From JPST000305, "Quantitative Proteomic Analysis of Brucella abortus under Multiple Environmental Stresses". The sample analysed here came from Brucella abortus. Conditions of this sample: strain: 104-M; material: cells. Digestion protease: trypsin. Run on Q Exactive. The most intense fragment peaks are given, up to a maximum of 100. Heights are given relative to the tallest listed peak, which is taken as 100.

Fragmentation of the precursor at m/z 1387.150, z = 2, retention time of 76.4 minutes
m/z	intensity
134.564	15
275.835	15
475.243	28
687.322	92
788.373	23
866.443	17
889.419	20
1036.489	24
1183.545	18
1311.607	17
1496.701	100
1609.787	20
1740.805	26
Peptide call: LWDTFGGQQMIGQQFFTTPDNWR
Posterior probability: 90%
Modified residues: none; Molecular formula: C127H177N33O36S; Monoisotopic mass: 2772.2755 Da; Bond coverage: 10 of 22; Species: Brucella abortus; Precursor neutral mass: 2772.285 Da; Order not fixed by the main ion series: L1-Q9, G12-Q13, P19-D20, N21-R23
Explained peaks: 475.243 (y3), 687.322 (y5), 788.373 (y6), 889.419 (y7), 1036.489 (y8), 1183.545 (y9), 1311.607 (y10), 1496.701 (y12), 1609.787 (y13), 1740.805 (y14)